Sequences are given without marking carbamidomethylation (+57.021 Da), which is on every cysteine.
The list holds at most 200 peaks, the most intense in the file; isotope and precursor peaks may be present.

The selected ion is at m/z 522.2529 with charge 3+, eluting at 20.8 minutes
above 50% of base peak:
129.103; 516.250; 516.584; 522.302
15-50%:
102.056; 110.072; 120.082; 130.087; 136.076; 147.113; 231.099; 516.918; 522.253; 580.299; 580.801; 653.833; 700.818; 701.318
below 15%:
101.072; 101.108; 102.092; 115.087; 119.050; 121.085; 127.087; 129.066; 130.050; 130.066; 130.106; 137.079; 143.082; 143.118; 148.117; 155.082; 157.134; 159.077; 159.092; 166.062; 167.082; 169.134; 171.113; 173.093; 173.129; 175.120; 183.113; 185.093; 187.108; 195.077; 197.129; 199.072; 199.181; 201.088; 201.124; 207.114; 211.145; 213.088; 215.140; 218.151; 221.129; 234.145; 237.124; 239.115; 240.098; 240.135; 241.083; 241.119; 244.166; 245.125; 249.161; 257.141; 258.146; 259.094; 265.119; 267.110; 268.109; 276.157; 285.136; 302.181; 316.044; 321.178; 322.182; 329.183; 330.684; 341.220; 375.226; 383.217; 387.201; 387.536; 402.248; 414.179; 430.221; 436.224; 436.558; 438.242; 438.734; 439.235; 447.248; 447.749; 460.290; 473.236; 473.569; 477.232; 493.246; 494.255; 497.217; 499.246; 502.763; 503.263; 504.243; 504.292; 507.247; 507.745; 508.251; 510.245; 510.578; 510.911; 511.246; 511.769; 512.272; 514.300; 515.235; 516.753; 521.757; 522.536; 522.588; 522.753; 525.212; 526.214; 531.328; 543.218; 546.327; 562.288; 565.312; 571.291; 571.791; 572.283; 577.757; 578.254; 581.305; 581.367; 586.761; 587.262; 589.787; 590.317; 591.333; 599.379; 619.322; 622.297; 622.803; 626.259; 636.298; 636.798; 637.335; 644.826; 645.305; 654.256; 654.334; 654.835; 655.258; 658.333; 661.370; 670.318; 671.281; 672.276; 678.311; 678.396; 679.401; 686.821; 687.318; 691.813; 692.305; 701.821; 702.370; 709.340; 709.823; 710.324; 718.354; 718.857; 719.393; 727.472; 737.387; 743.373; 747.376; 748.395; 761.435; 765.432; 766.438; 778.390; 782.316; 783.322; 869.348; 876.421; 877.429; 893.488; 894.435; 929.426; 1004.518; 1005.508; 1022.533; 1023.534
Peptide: EEFHEQSFRVEK
Estimated probability: 0.99
Modified residues: none
Calculated mass: 1563.7318 Da
Intensity explained: 67%
Cleavages seen: 11 of 11
Organism: Homo sapiens
Precursor neutral mass: 1563.737 Da
Peak identities: 101.07 -> immonium Q; 101.11 -> immonium K; 102.06 -> a1; 110.07 -> immonium H; 120.08 -> immonium F; 121.09 -> immonium F 13C; 129.10 -> y1-18; 130.09 -> y1-17; 147.11 -> y1; 148.12 -> y1 13C; 231.10 -> a2; 239.12 -> int HE-28; 241.08 -> b2-18; 257.14 -> int FH-28; 258.15 -> y2-18; 259.09 -> b2; 267.11 -> int HE; 276.16 -> y2; 285.14 -> int FH; 375.23 -> y3; 383.22 -> y6(2+); 387.20 -> y9(3+); 387.54 -> y9(3+) 13C; 414.18 -> int EFH; 436.22 -> y10(3+); 436.56 -> y10(3+) 13C; 438.24 -> y7-18(2+); 438.73 -> y7-17(2+); 439.24 -> y7-17(2+) 13C; 447.25 -> y7(2+); 447.75 -> y7(2+) 13C; 502.76 -> y8-18(2+); 503.26 -> y8-18(2+) 13C; 511.77 -> y8(2+); 512.27 -> y8(2+) 13C; 514.30 -> y4-17; 516.25 -> precursor-18(3+); 516.58 -> precursor-18(3+) 13C; 516.92 -> precursor-18(3+) 13C2; 522.25 -> precursor(3+); 522.59 -> precursor(3+) 13C; 525.21 -> b4-18; 526.21 -> b4-18 13C; 531.33 -> y4; 543.22 -> b4; 571.29 -> y9-18(2+); 571.79 -> y9-17(2+); 580.30 -> y9(2+); 580.80 -> y9(2+) 13C; 581.31 -> y9(2+) 13C2; 586.76 -> b9-18(2+); 587.26 -> b9-18(2+) 13C; 636.30 -> b10-18(2+); 636.80 -> b10-18(2+) 13C; 644.83 -> y10-18(2+); 645.31 -> b10(2+); 653.83 -> y10(2+); 654.26 -> b5-18; 654.33 -> y10(2+) 13C; 654.84 -> y10(2+) 13C2; 655.26 -> b5-18 13C; 661.37 -> y5-17; 678.40 -> y5; 679.40 -> y5 13C; 700.82 -> b11-18(2+); 701.32 -> b11-18(2+) 13C; 701.82 -> b11-18(2+) 13C2; 709.82 -> b11(2+); 710.32 -> b11(2+) 13C; 718.35 -> y11(2+); 718.86 -> y11(2+) 13C; 748.40 -> y6-17; 765.43 -> y6; 766.44 -> y6 13C; 782.32 -> b6-18; 783.32 -> b6-18 13C; 869.35 -> b7-18; 893.49 -> y7; 1004.52 -> y8-18; 1005.51 -> y8-17; 1022.53 -> y8; 1023.53 -> y8 13C

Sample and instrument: The sample was taken from Homo sapiens. Proteins were proteolysed with trypsin. The technique used to fragment the peptides was HCD.